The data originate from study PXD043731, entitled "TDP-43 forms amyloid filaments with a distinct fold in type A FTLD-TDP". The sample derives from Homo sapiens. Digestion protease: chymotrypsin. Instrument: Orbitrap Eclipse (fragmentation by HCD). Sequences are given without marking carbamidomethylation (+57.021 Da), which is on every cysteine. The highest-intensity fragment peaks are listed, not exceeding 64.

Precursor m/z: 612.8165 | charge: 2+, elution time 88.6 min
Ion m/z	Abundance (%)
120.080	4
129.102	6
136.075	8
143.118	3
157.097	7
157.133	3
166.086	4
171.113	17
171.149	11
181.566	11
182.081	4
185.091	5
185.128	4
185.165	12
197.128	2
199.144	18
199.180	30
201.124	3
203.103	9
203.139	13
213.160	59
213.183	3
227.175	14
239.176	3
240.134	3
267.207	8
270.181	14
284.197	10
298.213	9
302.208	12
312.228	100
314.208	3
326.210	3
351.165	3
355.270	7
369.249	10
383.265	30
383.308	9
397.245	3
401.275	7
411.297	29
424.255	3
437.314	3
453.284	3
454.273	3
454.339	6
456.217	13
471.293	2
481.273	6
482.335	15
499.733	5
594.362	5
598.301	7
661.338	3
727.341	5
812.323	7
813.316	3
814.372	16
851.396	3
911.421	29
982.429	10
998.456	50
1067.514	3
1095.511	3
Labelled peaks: 120.08 = imm. F, 166.09 = y1, 199.18 = a2, 227.18 = b2, 314.21 = b3, 456.22 = y7++, 499.73 = y8++, 598.30 = y4, 727.34 = y5, 814.37 = y6, 911.42 = y7, 998.46 = y8
Peptide call: LISPSEFERF
ID confidence: 99%
Other contenders: none close
Mods: none
Calculated mass: 1223.6186 Da
Intensity explained: 25%
Bonds covered: 6 of 9
Measured neutral mass: 1223.618 Da
Residues whose order the peaks leave open: F7-R9